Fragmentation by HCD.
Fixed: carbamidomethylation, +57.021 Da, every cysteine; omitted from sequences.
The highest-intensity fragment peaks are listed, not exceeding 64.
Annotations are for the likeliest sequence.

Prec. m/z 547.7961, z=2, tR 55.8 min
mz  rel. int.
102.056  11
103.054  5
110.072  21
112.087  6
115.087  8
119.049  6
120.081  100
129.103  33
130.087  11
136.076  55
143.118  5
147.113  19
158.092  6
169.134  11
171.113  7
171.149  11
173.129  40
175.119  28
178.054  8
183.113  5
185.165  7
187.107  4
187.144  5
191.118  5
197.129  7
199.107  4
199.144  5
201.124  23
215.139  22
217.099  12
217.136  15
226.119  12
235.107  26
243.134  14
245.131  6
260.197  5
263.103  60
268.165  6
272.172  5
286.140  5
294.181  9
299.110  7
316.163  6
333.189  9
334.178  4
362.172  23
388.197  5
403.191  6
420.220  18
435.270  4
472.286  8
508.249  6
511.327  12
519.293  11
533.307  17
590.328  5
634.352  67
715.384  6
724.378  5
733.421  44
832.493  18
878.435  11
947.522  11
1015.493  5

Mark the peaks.
y_1 +R = 175.119 | y_3 +GT = 333.189 | y_4 +S = 420.220 | y_5 +L = 533.307 | y_6 +T = 634.352 | y_7 +V = 733.421 | y_8 +V = 832.493 | y_9 +D = 947.522 | b_2 +FD = 263.103 | b_3 +V = 362.172 | y_1-NH3 = 158.092 | y_3-NH3 = 316.163 | y_4-NH3 = 403.191 | a_2 = 235.107 | a_3 = 334.178 | internal-VV-CO = 171.149 | internal-VT-CO = 173.129 | internal-VT-H2O = 183.113 | internal-TL-CO = 187.144 | internal-TL-H2O = 197.129 | internal-VV = 199.144 | internal-VT = 201.124 | internal-TL = 215.139 | immonium R-NH3 = 112.087 | immonium F = 120.081

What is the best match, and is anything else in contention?
FDVVTLSGTR (confident, 99%)